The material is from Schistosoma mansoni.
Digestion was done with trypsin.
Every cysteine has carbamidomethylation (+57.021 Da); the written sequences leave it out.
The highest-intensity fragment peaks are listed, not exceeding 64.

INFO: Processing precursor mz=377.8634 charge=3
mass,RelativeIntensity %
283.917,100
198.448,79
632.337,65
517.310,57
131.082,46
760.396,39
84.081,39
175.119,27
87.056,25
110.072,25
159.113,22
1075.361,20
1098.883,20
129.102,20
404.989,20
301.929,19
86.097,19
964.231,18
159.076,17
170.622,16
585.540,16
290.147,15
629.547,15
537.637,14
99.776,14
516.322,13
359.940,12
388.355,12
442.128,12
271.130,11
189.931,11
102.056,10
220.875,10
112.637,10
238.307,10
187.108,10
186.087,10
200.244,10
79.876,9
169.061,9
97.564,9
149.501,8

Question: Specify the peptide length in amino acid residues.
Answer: Peptide length = 10 residues.

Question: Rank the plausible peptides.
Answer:
1. VSANQDVKDR, probability 99%

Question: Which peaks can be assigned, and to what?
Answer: 175.119 y1, 290.147 y2, 517.310 y4, 632.337 y5, 760.396 y6, 187.108 b2, 159.113 a2, 84.081 imm. K-NH3, 87.056 imm. N

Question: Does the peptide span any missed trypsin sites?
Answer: Yes, 1; the enzyme did not cut after K8.

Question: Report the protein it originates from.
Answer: Tr-type G domain-containing protein (A0A5K4F8X9), residues 614 to 623.